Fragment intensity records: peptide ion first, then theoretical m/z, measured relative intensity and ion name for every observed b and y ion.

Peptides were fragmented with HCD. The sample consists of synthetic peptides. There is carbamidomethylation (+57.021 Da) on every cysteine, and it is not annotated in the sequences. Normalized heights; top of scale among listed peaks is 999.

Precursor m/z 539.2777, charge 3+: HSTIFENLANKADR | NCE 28
175.119 392 <y1>
225.098 526 <b2>
245.143 36 <y4 2+>
290.146 62 <y2>
293.653 65 <b5 2+>
302.164 163 <y5 2+>
326.146 46 <b3>
337.683 210 <y6 2+>
358.174 109 <b6 2+>
361.183 370 <y3>
394.225 155 <y7 2+>
415.196 143 <b7 2+>
439.230 369 <b4>
451.246 308 <y8 2+>
471.738 155 <b8 2+>
489.278 228 <y4>
515.767 82 <y9 2+>
586.298 367 <b5>
589.302 345 <y10 2+>
603.321 765 <y5>
645.844 184 <y11 2+>
663.844 22 <b12 2+>
674.358 910 <y6>
696.367 642 <y12 2+>
715.341 308 <b6>
721.357 151 <b13 2+>
739.884 999 <y13 2+>
787.442 140 <y7>
829.384 636 <b7>
901.485 141 <y8>
942.468 82 <b8>
1013.505 79 <b9>
1030.528 76 <y9>
1127.548 28 <b10>
1177.596 80 <y10>

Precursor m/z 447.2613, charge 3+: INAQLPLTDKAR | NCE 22
175.119 4 <y1>
228.134 259 <b2>
245.143 2 <y4 2+>
246.156 6 <y2>
295.666 16 <y5 2+>
299.171 97 <b3>
352.208 4 <y6 2+>
374.251 24 <y3>
400.735 263 <y7 2+>
427.230 67 <b4>
457.277 388 <y8 2+>
489.278 24 <y4>
521.306 176 <y9 2+>
540.314 25 <b5>
547.814 13 <b10 2+>
556.825 999 <y10 2+>
590.326 57 <y5>
613.846 863 <y11 2+>
637.367 8 <b6>
703.410 23 <y6>
750.451 3 <b7>
800.462 344 <y7>
913.547 65 <y8>
1041.605 7 <y9>

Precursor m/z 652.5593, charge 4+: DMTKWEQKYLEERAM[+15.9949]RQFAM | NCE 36
150.058 723 <y1>
221.095 86 <y2>
247.075 517 <b2>
348.122 148 <b3>
496.222 41 <y4>
513.752 99 <y8 2+>
563.613 79 <y13 3+>
578.273 396 <y9 2+>
579.947 49 <b13 3+>
605.782 47 <b9 2+>
642.795 261 <y10 2+>
652.324 827 <y5>
662.324 104 <b10 2+>
699.337 667 <y11 2+>
711.340 248 <y16 3+>
754.038 207 <y17 3+>
780.869 999 <y12 2+>
787.721 330 <y18 3+>
791.339 146 <b6>
844.916 245 <y13 2+>
908.945 132 <y14 2+>
919.398 79 <b7>
973.467 203 <y15 2+>
1026.497 72 <y8>
1066.506 242 <y16 2+>

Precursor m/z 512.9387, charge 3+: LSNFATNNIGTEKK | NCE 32
147.113 102 <y1>
201.123 283 <b2>
275.208 238 <y2>
281.663 18 <y5 2+>
315.166 72 <b3>
404.250 71 <y3>
452.248 52 <y8 2+>
462.235 18 <b4>
502.772 209 <y9 2+>
505.298 95 <y4>
533.272 49 <b5>
538.291 297 <y10 2+>
562.320 999 <y5>
611.825 347 <y11 2+>
634.320 18 <b6>
668.846 285 <y12 2+>
675.404 190 <y6>
712.362 491 <y13 2+>
748.362 22 <b7>
789.446 195 <y7>
862.405 87 <b8>
903.489 298 <y8>
1004.537 513 <y9>
1075.574 458 <y10>
1222.643 72 <y11>

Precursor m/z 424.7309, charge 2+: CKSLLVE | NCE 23
148.060 999 <y1>
247.129 386 <y2>
289.133 84 <b2>
301.670 67 <b5 2+>
351.204 22 <b6 2+>
360.213 8 <y3>
376.165 31 <b3>
489.249 136 <b4>
560.329 14 <y5>
602.333 922 <b5>
688.424 3 <y6>
701.401 300 <b6>

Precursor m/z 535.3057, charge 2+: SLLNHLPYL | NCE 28
132.102 594 <y1>
201.123 563 <b2>
295.165 361 <y2>
388.227 196 <b7 2+>
392.218 431 <y3>
565.309 172 <b5>
642.361 165 <y5>
678.393 999 <b6>
756.404 215 <y6>
869.488 497 <y7>
938.509 687 <b8>

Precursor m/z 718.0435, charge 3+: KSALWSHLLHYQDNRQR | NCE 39
175.119 999 <y1>
216.134 56 <b2>
230.143 36 <y3 2+>
287.164 246 <y4 2+>
287.171 246 <b3>
303.178 139 <y2>
459.279 40 <y3>
490.239 55 <y7 2+>
558.768 107 <y8 2+>
573.322 289 <y4>
615.310 115 <y9 2+>
671.852 128 <y10 2+>
740.382 127 <y11 2+>
783.898 207 <y12 2+>
876.938 69 <y13 2+>
979.470 55 <y7>

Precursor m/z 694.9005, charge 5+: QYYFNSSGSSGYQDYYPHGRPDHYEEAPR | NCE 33
175.119 65 <y1>
272.172 51 <y2>
292.129 192 <b2>
343.209 122 <y3>
451.212 33 <y7 2+>
455.193 169 <b3>
472.251 88 <y4>
488.564 58 <y12 3+>
520.915 251 <y13 3+>
557.252 77 <y9 2+>
575.269 51 <y14 3+>
601.294 56 <y5>
602.261 63 <b4>
629.624 44 <y15 3+>
635.302 37 <y10 2+>
663.813 232 <y11 2+>
667.966 120 <y16 3+>
710.652 116 <y17 3+>
716.304 71 <b5>
732.342 161 <y12 2+>
764.357 68 <y6>
765.007 69 <y18 3+>
780.869 999 <y13 2+>
784.014 46 <y19 3+>
813.025 96 <y20 3+>
862.400 279 <y14 2+>
901.416 306 <y7>
943.932 202 <y15 2+>
1001.446 283 <y16 2+>
1065.475 140 <y17 2+>
1113.496 49 <y9>
1147.006 32 <y18 2+>
1175.517 36 <y19 2+>

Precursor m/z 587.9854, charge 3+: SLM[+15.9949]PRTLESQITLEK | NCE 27
147.113 111 <y1>
201.123 180 <b2>
276.155 55 <y2>
348.159 80 <b3>
389.239 43 <y3>
408.226 6 <b7 2+>
409.735 14 <y7 2+>
472.747 23 <b8 2+>
490.287 114 <y4>
516.263 12 <b9 2+>
530.798 20 <y9 2+>
580.292 20 <b10 2+>
603.371 121 <y5>
636.834 10 <b11 2+>
702.360 17 <b6>
707.899 999 <y12 2+>
731.430 40 <y6>
781.416 959 <y13 2+>
815.444 21 <b7>
818.462 121 <y7>
837.958 10 <y14 2+>
944.487 44 <b8>
947.504 49 <y8>
1031.519 10 <b9>
1159.578 28 <b10>
1161.636 8 <y10>

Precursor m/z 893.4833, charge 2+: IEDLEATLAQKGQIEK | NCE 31
147.113 171 <y1>
243.134 369 <b2>
276.155 198 <y2>
358.161 999 <b3>
389.239 160 <y3>
471.245 150 <b4>
517.298 40 <y4>
574.320 296 <y5>
593.843 52 <y11 2+>
600.288 101 <b5>
658.364 90 <y12 2+>
671.325 39 <b6>
702.414 213 <y6>
714.906 92 <y13 2+>
772.420 171 <y14 2+>
830.473 174 <y7>
836.941 115 <y15 2+>
885.456 154 <b8>
901.510 570 <y8>
1014.594 323 <y9>
1115.642 532 <y10>
1186.679 435 <y11>
1315.722 224 <y12>
1397.727 42 <b13>
1543.833 43 <y14>

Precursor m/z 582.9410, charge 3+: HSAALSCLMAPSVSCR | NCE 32
175.119 227 <y1>
225.098 162 <b2>
240.632 70 <b5 2+>
353.171 280 <y6 2+>
364.163 135 <b7 2+>
367.172 287 <b4>
388.690 62 <y7 2+>
420.705 129 <b8 2+>
422.182 104 <y3>
480.257 284 <b5>
521.250 67 <y4>
567.289 130 <b6>
608.282 204 <y5>
705.335 999 <y6>
727.319 756 <b7>
776.372 292 <y7>
840.403 738 <b8>
907.412 224 <y8>
971.444 159 <b9>
1042.481 121 <b10>

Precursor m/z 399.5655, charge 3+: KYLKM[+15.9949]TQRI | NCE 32
132.102 470 <y1>
288.203 412 <y2>
396.723 646 <y6 2+>
416.262 780 <y3>
517.309 999 <y4>
534.797 368 <y8 2+>
664.345 747 <y5>
792.440 795 <y6>

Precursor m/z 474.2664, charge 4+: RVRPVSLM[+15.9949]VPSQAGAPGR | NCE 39
165.100 102 <y3 2+>
175.119 189 <y1>
232.140 60 <y2>
304.703 7 <b5 2+>
319.188 47 <b8 3+>
329.193 422 <y3>
348.219 85 <b6 2+>
400.230 91 <y4>
404.761 531 <b7 2+>
412.278 27 <b3>
413.573 11 <b11 3+>
420.720 8 <y9 2+>
457.252 721 <y5>
478.279 999 <b8 2+>
479.938 7 <b13 3+>
527.813 412 <b9 2+>
528.289 582 <y6>
576.340 36 <b10 2+>
619.856 100 <b11 2+>
656.347 94 <y7>
683.885 71 <b12 2+>
743.379 84 <y8>
747.914 14 <b14 2+>
808.515 17 <b7>
840.432 26 <y9>
955.551 15 <b8>